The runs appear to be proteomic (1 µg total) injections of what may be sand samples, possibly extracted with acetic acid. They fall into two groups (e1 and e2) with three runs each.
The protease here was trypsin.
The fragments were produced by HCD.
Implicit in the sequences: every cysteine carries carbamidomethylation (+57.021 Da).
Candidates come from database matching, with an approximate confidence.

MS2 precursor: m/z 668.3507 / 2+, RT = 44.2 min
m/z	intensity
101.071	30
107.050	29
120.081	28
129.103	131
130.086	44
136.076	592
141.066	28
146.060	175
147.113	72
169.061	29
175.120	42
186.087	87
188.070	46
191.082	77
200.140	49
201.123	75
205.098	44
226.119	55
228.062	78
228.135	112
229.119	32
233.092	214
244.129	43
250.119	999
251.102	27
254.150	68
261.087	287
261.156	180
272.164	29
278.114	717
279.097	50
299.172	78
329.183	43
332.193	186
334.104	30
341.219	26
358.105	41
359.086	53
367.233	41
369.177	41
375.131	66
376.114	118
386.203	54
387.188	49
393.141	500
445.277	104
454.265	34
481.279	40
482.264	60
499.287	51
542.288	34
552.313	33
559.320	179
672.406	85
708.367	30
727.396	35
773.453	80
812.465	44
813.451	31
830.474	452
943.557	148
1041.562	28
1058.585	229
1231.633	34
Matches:
#1 NYDIGTINLANK [0.90]
#2 NYDIGTLNLANK [0.10]
I/L variants: identical fragment masses.
Bonds covered: 10 of 11; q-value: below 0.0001; Neutral mass: 1334.687 Da; Residues whose order the peaks leave open: N1-Y2
Ions assigned for the leading candidate:
- 147.113: y1 +K
- 261.156: y2 +N
- 332.193: y3 +A
- 445.277: y4 +L
- 559.320: y5 +N
- 672.406: y6 +I
- 773.453: y7 +T
- 830.474: y8 +G
- 943.557: y9 +I
- 1058.585: y10 +D
- 278.114: b2 +NY
- 393.141: b3 +D
- 129.103: y1-18
- 130.086: y1-17
- 244.129: y2-17
- 542.288: y5-17
- 812.465: y8-18
- 813.451: y8-17
- 1041.562: y10-17
- 261.087: b2-17
- 375.131: b3-18
- 376.114: b3-17
- 250.119: a2
- 186.087: internal AN
- 200.140: internal IN-28
- 201.123: internal DI-28
- 228.135: internal IN
- 229.119: internal DI
- 251.102: internal YD-28
- 279.097: internal YD
- 299.172: internal NLA
- 329.183: internal TIN
- 341.219: internal INL
- 386.203: internal GTIN
- 387.188: internal DIGT
- 136.076: imm Y